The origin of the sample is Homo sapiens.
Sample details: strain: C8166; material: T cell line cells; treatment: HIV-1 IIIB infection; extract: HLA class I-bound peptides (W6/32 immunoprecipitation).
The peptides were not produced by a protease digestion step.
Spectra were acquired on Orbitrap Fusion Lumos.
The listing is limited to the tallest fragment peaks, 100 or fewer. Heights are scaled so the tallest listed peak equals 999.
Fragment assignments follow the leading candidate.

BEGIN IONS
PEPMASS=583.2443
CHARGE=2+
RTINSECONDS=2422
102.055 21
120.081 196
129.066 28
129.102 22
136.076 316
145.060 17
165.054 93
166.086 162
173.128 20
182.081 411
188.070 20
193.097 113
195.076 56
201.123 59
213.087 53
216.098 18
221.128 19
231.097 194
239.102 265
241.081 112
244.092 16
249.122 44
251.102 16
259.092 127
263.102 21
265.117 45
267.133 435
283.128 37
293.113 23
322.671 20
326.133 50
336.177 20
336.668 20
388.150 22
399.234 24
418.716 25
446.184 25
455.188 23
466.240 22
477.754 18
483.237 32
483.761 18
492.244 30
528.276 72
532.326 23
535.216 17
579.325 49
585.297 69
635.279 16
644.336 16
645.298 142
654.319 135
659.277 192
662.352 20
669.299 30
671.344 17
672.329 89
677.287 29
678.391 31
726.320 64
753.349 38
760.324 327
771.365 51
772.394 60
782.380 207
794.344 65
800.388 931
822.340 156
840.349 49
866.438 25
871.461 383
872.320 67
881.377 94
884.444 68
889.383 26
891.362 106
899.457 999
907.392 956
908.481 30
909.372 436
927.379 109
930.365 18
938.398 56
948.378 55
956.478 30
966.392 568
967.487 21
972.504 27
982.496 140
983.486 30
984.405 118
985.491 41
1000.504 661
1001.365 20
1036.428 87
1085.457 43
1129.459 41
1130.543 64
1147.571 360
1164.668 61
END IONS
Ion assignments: a1 (102.055), imm. F (120.081), imm. Y (136.076), internal-SG (145.060), y1 (182.081), a2 (231.097), y2 (239.102), b2-H2O (241.081), internal-YS (251.102), b2 (259.092), internal-FD (263.102), y3 (326.133), b3-H2O (388.150), b7-H2O^2+ (455.188), y5 (645.298), b5-H2O (659.277), b5 (677.287), y6 (760.324), b6-H2O (822.340), b6 (840.349), y7-H2O (889.383), y7 (907.392), b7-H2O (909.372), b7 (927.379), b8-H2O (966.392), b8 (984.405), y8 (1036.428)
Best match: EEFDRYSGY 99%
Modifications: none
Theoretical neutral mass: 1164.4724 Da
Precursor mass error: +1.4 ppm
Protein match: Dipeptidyl peptidase 8 (DPP8, Q6V1X1)
Neutral mass: 1164.474 Da